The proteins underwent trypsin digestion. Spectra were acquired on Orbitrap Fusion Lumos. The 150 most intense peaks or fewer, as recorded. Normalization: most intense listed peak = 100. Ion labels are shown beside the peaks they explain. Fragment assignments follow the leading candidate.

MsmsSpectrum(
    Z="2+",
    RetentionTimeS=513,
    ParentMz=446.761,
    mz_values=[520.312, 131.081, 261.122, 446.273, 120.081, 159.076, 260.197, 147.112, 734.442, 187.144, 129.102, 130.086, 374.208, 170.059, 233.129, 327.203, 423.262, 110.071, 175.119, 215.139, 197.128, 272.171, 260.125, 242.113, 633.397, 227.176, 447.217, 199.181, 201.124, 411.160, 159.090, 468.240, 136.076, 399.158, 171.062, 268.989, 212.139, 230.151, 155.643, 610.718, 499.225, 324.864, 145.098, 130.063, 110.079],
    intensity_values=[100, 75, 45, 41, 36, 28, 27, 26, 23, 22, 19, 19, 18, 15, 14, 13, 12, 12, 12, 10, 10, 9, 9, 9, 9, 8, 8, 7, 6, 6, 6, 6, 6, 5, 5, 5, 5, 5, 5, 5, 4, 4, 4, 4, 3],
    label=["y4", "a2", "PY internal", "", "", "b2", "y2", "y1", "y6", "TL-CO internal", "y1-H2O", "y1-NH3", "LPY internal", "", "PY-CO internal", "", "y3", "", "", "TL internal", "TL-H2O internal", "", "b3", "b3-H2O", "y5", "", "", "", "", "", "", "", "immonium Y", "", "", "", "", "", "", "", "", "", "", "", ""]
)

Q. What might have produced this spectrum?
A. SATLPYIK [near certain]

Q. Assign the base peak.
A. m/z: 520.312 | Ion: y4 | Description: the last 4 residues (PYIK), charge 1+